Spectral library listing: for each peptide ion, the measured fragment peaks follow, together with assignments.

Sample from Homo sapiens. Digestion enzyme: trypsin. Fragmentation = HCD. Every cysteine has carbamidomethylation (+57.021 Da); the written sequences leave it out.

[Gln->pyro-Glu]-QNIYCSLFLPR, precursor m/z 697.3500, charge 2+
picco 102.0546 int. 84
picco 115.0754 int. 82
picco 115.4266 int. 71
picco 118.3051 int. 73
picco 120.0812 int. 529 [Imm-F]
picco 123.0805 int. 400
picco 129.1021 int. 150
picco 131.0815 int. 97
picco 136.0758 int. 908 [Imm-Y]
picco 159.0769 int. 95
picco 166.1217 int. 96
picco 167.0565 int. 95
picco 175.1194 int. 300 [y1+]
picco 217.1357 int. 111
picco 226.0815 int. 93 [b2+]
picco 226.1529 int. 84
picco 227.1018 int. 95
picco 228.0299 int. 82
picco 239.0939 int. 170
picco 244.1655 int. 93
picco 250.5996 int. 69
picco 255.1464 int. 126 [y2-NH3+]
picco 272.1722 int. 999 [y2+]
picco 299.0609 int. 132
picco 311.1712 int. 438 [a3+]
picco 311.9852 int. 78
picco 323.2077 int. 152 [y5++]
picco 324.0973 int. 98 [int. YC]
picco 339.1652 int. 525 [b3+]
picco 361.2455 int. 88
picco 362.8945 int. 78
picco 385.2547 int. 394 [y3+]
picco 474.2325 int. 166 [a4+]
picco 502.2274 int. 596 [b4+]
picco 532.3217 int. 417 [y4+]
picco 536.3586 int. 79
picco 566.3632 int. 320
picco 607.6929 int. 90
picco 645.4044 int. 159 [y5+]
picco 732.4376 int. 580 [y6+]
picco 833.4698 int. 94
picco 892.4569 int. 465
picco 973.5538 int. 95
picco 1055.5322 int. 256 [y8+]
Confidence: 99%

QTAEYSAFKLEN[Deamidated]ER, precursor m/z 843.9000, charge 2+
picco 101.0715 int. 28 [a1+]
picco 102.0551 int. 80 [Imm-E]
picco 110.0713 int. 124
picco 120.0810 int. 40 [Imm-F]
picco 129.1023 int. 260
picco 130.0863 int. 31
picco 136.0756 int. 126 [Imm-Y]
picco 138.0548 int. 83
picco 147.1121 int. 69
picco 157.0966 int. 27
picco 160.6462 int. 27
picco 175.1188 int. 276 [y1+]
picco 185.0917 int. 80
picco 199.1808 int. 36
picco 201.0860 int. 95 [int. AE]
picco 202.1179 int. 36 [a2+]
picco 212.1025 int. 88 [b2-H2O+]
picco 213.0878 int. 41 [b2-NH3+]
picco 226.1185 int. 86
picco 228.1075 int. 29
picco 230.1135 int. 127 [b2+]
picco 238.1184 int. 43
picco 262.1514 int. 34
picco 266.1124 int. 28
picco 272.1721 int. 38
picco 304.1614 int. 999 [y2+]
picco 382.2054 int. 27
picco 412.1839 int. 38 [b4-H2O+]
picco 413.1673 int. 101 [b4-NH3+]
picco 419.1877 int. 145 [y3+]
picco 430.1895 int. 66 [b4+]
picco 548.2327 int. 89 [y4+]
picco 629.3063 int. 42 [y10++]
picco 661.3129 int. 141 [y5+]
picco 713.5201 int. 38
picco 729.3451 int. 78 [y12++]
picco 763.7181 int. 82
picco 765.8693 int. 32
picco 772.5181 int. 29
picco 780.3687 int. 36
picco 789.4030 int. 85 [y6+]
picco 791.3945 int. 43
picco 797.5248 int. 29
picco 825.8819 int. 31
picco 826.3870 int. 107
picco 833.2209 int. 30
picco 834.8950 int. 213 [parent-H2O++]
picco 835.3907 int. 381 [parent-NH3++]
picco 880.3596 int. 82
picco 936.4858 int. 158 [y7+]
picco 952.4927 int. 27
picco 1007.5057 int. 101 [y8+]
picco 1093.4740 int. 89
picco 1094.5522 int. 250 [y9+]
picco 1095.5331 int. 105
picco 1192.5320 int. 34
picco 1257.6115 int. 135 [y10+]
picco 1258.5873 int. 97
picco 1365.6038 int. 80
picco 1366.6097 int. 104 [b12-NH3+]
picco 1383.6284 int. 38 [b12+]
picco 1386.6443 int. 33 [y11+]
picco 1387.6299 int. 46
picco 1457.6669 int. 84 [y12+]
Confidence: 99%

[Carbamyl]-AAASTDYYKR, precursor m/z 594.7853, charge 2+
picco 129.1021 int. 399
picco 130.0862 int. 118
picco 136.0756 int. 515 [Imm-Y]
picco 143.0815 int. 199 [int. AA]
picco 147.1128 int. 234
picco 158.0923 int. 170 [a2+]
picco 159.0766 int. 66 [int. AS]
picco 166.0611 int. 168
picco 169.0977 int. 54
picco 175.1189 int. 556 [y1+]
picco 186.0873 int. 702 [b2+]
picco 193.0970 int. 221
picco 212.1031 int. 56 [int. AAS-H2O]
picco 215.1389 int. 59
picco 218.1496 int. 72
picco 221.0921 int. 73
picco 230.1131 int. 63 [int. AAS]
picco 245.1245 int. 68
picco 246.1815 int. 83
picco 257.1244 int. 199 [b3+]
picco 262.1508 int. 540
picco 267.1089 int. 86
picco 286.1868 int. 64 [y2-NH3+]
picco 295.1036 int. 109
picco 303.2139 int. 79 [y2+]
picco 326.1455 int. 66 [b4-H2O+]
picco 423.2105 int. 89 [y6++]
picco 440.2022 int. 73
picco 457.7212 int. 69 [y7-H2O++]
picco 466.2763 int. 142 [y3+]
picco 466.7269 int. 222 [y7++]
picco 493.2395 int. 70 [y8-H2O++]
picco 502.2449 int. 113 [y8++]
picco 510.1909 int. 59
picco 535.2484 int. 70
picco 537.7636 int. 73 [y9++]
picco 554.7523 int. 62
picco 563.7567 int. 76
picco 570.3720 int. 106
picco 572.2710 int. 640
picco 584.7695 int. 100
picco 585.2614 int. 432
picco 629.3399 int. 589 [y4+]
picco 744.3663 int. 399 [y5+]
picco 756.2689 int. 55
picco 790.4016 int. 61
picco 825.2829 int. 104
picco 845.4144 int. 398 [y6+]
picco 849.4026 int. 96
picco 856.4153 int. 185
picco 863.4189 int. 68
picco 882.4023 int. 55
picco 893.4425 int. 67
picco 896.4230 int. 75
picco 897.4044 int. 146
picco 905.4224 int. 119
picco 906.4232 int. 384
picco 914.4357 int. 57 [y7-H2O+]
picco 915.4187 int. 71 [y7-NH3+]
picco 925.4016 int. 185
picco 932.4465 int. 999 [y7+]
picco 985.4716 int. 67 [y8-H2O+]
picco 1003.4833 int. 607 [y8+]
picco 1074.5197 int. 224 [y9+]
Confidence: 99%